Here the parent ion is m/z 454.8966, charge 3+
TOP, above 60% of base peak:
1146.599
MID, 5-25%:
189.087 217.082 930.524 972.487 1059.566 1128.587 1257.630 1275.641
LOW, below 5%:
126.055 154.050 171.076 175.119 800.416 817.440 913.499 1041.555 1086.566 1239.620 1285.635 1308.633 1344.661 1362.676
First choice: SESELGRKWDR
How sure: 99%
Mods: none; Molecular formula: C57H91N19O20; Theoretical neutral mass: 1361.6688 Da; Mass error: -0.6 ppm; Share of listed intensity explained: 88%; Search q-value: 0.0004; Protein: MICOS complex subunit MIC10 (MICOS10, Q5TGZ0); Protein positions: 2-12; Precursor neutral mass: 1361.668 Da; Order taken from the database: G6-D10
Peak assignments: 175.12 [y1] | 189.09 [a2] | 217.08 [b2] | 800.42 [y6-NH3] | 817.44 [y6] | 913.50 [y7-NH3] | 930.52 [y7] | 1041.56 [y8-H2O] | 1059.57 [y8] | 1128.59 [y9-H2O] | 1146.60 [y9] | 1257.63 [y10-H2O] | 1275.64 [y10] | 1362.68 [parent]

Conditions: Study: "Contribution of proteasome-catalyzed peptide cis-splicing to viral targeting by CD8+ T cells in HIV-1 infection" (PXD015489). The sample analysed here came from Homo sapiens. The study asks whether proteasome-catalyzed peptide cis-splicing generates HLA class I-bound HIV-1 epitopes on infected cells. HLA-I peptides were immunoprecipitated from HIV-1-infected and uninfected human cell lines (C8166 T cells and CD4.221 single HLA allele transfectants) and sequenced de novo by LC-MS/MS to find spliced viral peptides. Sample conditions: strain: C8166; material: T cell line cells; treatment: HIV-1 IIIB infection; extract: HLA class I-bound peptides (W6/32 immunoprecipitation). Protease digestion: not performed. The instrument was Orbitrap Fusion Lumos.